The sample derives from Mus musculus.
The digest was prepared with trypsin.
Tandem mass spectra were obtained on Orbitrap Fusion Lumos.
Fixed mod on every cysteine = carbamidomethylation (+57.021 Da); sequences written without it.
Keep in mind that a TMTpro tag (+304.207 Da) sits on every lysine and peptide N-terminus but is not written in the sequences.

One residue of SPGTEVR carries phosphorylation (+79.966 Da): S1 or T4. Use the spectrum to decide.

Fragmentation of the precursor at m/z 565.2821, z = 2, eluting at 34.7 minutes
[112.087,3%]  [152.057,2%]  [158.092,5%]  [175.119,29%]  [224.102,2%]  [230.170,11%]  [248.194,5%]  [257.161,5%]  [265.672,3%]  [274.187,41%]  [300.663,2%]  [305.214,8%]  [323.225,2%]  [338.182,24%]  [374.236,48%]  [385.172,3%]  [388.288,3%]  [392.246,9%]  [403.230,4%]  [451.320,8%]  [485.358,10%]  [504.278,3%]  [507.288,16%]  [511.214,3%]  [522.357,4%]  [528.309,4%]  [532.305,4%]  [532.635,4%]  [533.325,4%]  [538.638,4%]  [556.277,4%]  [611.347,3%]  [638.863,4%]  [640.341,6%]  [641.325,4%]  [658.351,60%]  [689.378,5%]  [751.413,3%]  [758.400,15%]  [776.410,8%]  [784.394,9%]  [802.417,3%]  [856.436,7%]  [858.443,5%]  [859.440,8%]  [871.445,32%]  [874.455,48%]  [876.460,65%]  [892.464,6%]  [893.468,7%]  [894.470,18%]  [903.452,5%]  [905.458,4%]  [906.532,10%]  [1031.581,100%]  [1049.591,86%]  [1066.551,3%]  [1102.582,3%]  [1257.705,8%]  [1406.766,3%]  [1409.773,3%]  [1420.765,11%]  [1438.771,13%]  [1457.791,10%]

Site = S1; peptide = S(+79.97)PGTEVR. The site that agrees with y4 at 504.278 and y6 at 658.351 is S1 and not T4.

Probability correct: 99%
Assignments: 175.119 = y1 | 274.187 = y2 | 403.230 = y3 | 504.278 = y4 | 658.351 = y6 | 158.092 = y1-NH3 | 257.161 = y2-NH3 | 640.341 = y6-H2O | 641.325 = y6-NH3 | 528.309 = b3-H3PO4 | 758.400 = b5-H3PO4 | 556.277 = precursor-H2O(2+) | 385.172 = int(PGTE) | 112.087 = R-NH3 immonium | 305.214 = intact tag